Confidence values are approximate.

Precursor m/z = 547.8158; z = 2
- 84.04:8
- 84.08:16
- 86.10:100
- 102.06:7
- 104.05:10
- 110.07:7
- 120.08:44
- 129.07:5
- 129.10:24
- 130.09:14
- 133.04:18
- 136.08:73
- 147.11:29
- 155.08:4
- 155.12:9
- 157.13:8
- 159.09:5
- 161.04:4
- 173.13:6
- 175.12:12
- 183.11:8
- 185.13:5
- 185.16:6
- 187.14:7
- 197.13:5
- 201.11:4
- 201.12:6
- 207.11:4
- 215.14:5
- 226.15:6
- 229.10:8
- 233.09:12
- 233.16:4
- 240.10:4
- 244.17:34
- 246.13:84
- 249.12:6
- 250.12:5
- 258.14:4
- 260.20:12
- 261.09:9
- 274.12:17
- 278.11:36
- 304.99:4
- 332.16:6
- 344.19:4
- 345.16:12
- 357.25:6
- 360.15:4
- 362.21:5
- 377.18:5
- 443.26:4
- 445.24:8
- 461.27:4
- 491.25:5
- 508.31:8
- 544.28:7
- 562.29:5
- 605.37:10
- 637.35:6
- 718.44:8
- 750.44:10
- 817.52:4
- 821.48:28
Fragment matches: 86.10 [immonium L/I], 136.08 [immonium Y], 120.08 [immonium F], 278.11 [b2], 244.17 [y2], 147.11 [y1], 129.10 [y1-H2O], 84.08 [immonium K-NH3], 130.09 [y1-NH3], 605.37 [y5], 261.09 [b2-NH3], 718.44 [y6], 187.14 [int(IT-CO)], 249.12 [int(TF)], 357.25 [y3], 226.15 [y2-H2O], 362.21 [int(ITF)], 215.14 [int(IT)], 250.12 [a2], 197.13 [int(IT-H2O)], 377.18 [b3], 817.52 [y7], 360.15 [b3-NH3], 461.27 [int(VITF)]
Assignment: YNVITFLPK
Chance of being right: 99%
Alternative assignments: nothing close
Calculated monoisotopic mass: 1093.6172 Da
Share of listed intensity explained: 54%
Bond coverage: 6 of 8
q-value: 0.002
Neutral mass: 1093.617 Da

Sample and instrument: Proteolysis: trypsin. Data were collected with HCD fragmentation on Q Exactive HF-X.